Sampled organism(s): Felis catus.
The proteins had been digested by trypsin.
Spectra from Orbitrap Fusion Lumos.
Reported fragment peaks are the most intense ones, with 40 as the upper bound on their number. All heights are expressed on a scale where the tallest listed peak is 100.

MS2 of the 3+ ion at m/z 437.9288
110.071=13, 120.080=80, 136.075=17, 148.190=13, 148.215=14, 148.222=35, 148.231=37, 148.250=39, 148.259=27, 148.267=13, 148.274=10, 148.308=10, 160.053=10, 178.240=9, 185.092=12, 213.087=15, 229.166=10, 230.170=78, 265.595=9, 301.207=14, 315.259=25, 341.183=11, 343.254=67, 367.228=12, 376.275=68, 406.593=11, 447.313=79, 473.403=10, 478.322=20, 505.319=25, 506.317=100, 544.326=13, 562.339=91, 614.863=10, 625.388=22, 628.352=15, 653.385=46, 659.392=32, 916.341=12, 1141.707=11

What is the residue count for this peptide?
Peptide length = 7 residues.

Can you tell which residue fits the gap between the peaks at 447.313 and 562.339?
Spacing 115.026 -> aspartate (D), residue mass 115.027.

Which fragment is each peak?
  376.275 y1
  447.313 y2
  562.339 y3
  659.392 y4
  343.254 b1
  506.317 b2
  653.385 b3
  544.326 y3-H2O
  315.259 a1
  478.322 a2
  625.388 a3
  185.092 int(PD-CO)
  213.087 int(PD)
  120.080 immonium F
  136.075 immonium Y
  230.170 cleaved tag

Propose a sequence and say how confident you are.
(tmt)-IYFPDAK(tmt) 0.99

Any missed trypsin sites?
Count: 0.